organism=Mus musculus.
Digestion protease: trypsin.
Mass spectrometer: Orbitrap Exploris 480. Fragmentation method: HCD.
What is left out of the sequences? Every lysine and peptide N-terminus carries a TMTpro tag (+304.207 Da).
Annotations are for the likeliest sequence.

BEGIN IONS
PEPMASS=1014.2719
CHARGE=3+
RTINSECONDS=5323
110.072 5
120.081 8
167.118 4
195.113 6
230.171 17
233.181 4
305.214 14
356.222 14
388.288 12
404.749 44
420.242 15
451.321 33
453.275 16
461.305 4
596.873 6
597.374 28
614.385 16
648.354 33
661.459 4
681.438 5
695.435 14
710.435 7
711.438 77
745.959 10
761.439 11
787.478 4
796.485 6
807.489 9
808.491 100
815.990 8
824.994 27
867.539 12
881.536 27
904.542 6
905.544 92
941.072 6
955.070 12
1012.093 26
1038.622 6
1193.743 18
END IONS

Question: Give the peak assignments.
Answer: 451.321 (y1 +K), 614.385 (y2 +Y), 711.438 (y3 +P), 356.222 (y3++), 808.491 (y4 +P), 404.749 (y4++), 905.544 (y5 +P), 453.275 (y5++), 420.242 (b1 +D), 648.354 (b3 +LD), 761.439 (b4 +I), 1193.743 (b5 +K), 597.374 (b5++), 695.435 (b7++ +PV), 745.959 (b8++ +T), 796.485 (b9++ +T), 824.994 (b10++ +G), 881.536 (b11++ +L), 955.070 (b12++ +F), 1012.093 (b13++ +N), 787.478 (b9-H2O++), 815.990 (b10-H2O++), 167.118 (internal PP-CO), 195.113 (internal PP), 120.081 (F immonium), 305.214 (cleaved tag)

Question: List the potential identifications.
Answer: DLDIKPVTTGLFNLPPPYK 99%

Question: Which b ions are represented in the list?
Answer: b1, b3, b4, b5, b7, b8, b9, b10, b11, b12 and b13.

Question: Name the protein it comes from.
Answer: Cytochrome P450 2C44 (Cyp2c23, E9Q5K4), residues 470 to 488.

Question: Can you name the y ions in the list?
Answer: y1, y2, y3, y4 and y5.